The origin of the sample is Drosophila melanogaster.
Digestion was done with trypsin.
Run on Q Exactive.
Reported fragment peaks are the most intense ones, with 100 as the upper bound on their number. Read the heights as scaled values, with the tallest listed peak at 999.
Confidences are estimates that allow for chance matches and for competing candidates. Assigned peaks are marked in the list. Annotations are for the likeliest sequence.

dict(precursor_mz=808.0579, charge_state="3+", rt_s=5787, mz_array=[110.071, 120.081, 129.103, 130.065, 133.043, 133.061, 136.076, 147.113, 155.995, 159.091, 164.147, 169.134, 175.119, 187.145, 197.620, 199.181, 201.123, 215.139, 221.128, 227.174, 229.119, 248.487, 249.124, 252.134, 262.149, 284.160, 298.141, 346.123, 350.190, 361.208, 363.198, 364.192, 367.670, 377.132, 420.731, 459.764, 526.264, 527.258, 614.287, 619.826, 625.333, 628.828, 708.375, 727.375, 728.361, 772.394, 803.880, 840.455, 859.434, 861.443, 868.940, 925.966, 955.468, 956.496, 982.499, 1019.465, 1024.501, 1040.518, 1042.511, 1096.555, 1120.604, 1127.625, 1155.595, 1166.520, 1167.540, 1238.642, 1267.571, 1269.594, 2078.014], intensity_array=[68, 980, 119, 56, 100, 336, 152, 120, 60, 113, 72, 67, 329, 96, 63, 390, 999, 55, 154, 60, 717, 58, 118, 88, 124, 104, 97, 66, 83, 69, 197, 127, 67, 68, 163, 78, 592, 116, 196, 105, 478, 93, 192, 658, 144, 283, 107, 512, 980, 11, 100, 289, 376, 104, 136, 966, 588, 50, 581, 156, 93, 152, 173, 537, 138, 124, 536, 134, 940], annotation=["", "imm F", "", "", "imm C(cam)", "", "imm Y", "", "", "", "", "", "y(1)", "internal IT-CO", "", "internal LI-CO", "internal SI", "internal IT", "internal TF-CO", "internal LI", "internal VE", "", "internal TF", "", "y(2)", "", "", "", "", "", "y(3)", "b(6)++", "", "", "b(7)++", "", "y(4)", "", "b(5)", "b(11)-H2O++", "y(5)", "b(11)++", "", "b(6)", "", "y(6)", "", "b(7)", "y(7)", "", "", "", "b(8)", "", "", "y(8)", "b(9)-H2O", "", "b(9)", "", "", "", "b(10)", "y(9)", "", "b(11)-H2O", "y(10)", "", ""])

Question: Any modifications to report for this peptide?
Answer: Yes, carbamidomethylation on C13.

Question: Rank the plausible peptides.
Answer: DRVENLIDSITFC[+57.0215]SFVYTSR [almost certain]

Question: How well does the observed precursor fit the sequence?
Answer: The error is -4.8 ppm, given a calculated m/z of 808.0618.

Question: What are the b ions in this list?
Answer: b5, b6, b7, b8, b9, b10 and b11.

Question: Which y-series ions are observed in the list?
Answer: y1, y2, y3, y4, y5, y6, y7, y8, y9 and y10.